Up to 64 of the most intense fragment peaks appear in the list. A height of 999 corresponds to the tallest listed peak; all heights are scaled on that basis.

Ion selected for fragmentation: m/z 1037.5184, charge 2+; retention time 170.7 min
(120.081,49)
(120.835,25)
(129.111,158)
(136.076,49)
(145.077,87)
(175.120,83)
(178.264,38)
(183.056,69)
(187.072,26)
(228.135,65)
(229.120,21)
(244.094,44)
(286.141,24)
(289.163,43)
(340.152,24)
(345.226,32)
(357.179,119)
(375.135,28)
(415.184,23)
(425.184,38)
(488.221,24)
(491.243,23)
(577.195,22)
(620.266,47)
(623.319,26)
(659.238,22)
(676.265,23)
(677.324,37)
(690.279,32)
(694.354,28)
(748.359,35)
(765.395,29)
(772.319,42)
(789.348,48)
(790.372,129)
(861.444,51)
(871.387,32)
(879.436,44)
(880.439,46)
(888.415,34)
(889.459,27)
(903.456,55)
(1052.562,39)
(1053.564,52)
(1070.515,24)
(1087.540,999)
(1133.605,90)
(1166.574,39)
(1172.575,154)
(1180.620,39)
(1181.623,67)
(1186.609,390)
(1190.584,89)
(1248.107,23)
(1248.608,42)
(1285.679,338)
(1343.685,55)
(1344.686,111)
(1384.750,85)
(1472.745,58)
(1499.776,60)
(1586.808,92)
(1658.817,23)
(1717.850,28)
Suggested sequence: LNEMSDVVVPELAWQMGR
How sure: 0.90
Precursor error: +9.6 ppm | Matched intensity: 57% | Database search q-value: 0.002 | Source protein: Probable aldehyde dehydrogenase protein (RHE_CH02885, Q2K683) | Residues: 59-76 | Organism: Rhizobium etli | Order taken from the database: L1-N2, P10-E11, Q15-G17
Peaks accounted for: 175.12 is y1; 228.14 is b2; 244.09 is internal-NE; 340.15 is b3-NH3; 357.18 is b3; 375.14 is internal-NEM; 488.22 is b4; 491.24 is y4; 677.32 is y5; 690.28 is b6; 748.36 is y6; 772.32 is b7-NH3; 789.35 is b7; 861.44 is y7; 871.39 is b8-NH3; 888.42 is b8; 1070.52 is y9-NH3; 1087.54 is y9; 1186.61 is y10; 1285.68 is y11; 1384.75 is y12; 1499.78 is y13; 1586.81 is y14; 1717.85 is y15

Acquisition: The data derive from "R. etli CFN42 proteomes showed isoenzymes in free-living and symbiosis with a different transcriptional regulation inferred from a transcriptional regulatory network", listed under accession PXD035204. The sample is from Rhizobium etli CFN 42. Cells lysed in urea/CHAPS, reduced, alkylated with IAA, ethanol-precipitated, lysines chemically acetylated, trypsin-digested, SDC removed; nano-LC-MS/MS on Orbitrap, MaxQuant label-free identification. The sample: strain: CFN42; material: bacteroids from root nodules; setting: symbiosis with Phaseolus vulgaris; time: 18 days post-inoculation. Protein digestion was performed with trypsin. The instrument in this experiment was LTQ; ions were fragmented by HCD.